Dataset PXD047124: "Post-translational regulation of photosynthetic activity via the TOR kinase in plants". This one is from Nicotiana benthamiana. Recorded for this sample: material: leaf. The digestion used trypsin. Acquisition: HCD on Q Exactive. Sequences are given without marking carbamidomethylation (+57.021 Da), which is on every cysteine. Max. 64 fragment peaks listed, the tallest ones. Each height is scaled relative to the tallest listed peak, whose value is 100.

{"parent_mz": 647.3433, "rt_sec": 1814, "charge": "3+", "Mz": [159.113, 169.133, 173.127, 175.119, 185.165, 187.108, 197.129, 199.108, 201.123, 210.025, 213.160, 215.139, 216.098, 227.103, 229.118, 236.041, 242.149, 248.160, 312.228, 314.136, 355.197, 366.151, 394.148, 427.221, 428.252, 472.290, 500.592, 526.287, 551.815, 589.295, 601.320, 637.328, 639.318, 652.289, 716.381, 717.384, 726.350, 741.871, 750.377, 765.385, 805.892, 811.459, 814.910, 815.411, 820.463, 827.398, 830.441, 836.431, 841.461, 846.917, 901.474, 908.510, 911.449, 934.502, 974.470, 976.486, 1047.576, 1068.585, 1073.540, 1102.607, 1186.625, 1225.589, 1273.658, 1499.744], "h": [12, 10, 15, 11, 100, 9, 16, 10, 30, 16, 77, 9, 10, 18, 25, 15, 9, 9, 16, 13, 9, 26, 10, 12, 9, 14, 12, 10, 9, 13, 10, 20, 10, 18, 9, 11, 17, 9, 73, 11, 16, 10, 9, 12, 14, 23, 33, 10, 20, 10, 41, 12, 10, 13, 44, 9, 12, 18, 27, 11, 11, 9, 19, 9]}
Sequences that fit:
#1 VLVEPESLVFTHANEQK | 99%
Modified residues: none
Formula: C87H138N22O28
Calculated monoisotopic mass: 1939.0051 Da
From protein: SBT9 (A0A7M1I5X9)
Protein positions: 713-729
Observed mass: 1939.008 Da
Order not fixed by the main ion series: V1-L2, P5-E6, A13-K17
Ions assigned: [(173.127, "internal-SL-CO"), (185.165, "a2"), (199.108, "internal-EP-CO"), (201.123, "internal-SL"), (213.160, "b2"), (227.103, "internal-EP"), (229.118, "internal-VE"), (312.228, "b3"), (314.136, "internal-PES"), (427.221, "internal-PESL"), (526.287, "internal-PESLV"), (589.295, "y5"), (637.328, "y11^2+"), (726.350, "y6"), (741.871, "y13-NH3^2+"), (750.377, "y13^2+"), (805.892, "y14-H2O^2+"), (814.910, "y14^2+"), (815.411, "y14^2+ iso1"), (827.398, "y7"), (974.470, "y8"), (1073.540, "y9"), (1186.625, "y10"), (1273.658, "y11"), (1499.744, "y13")]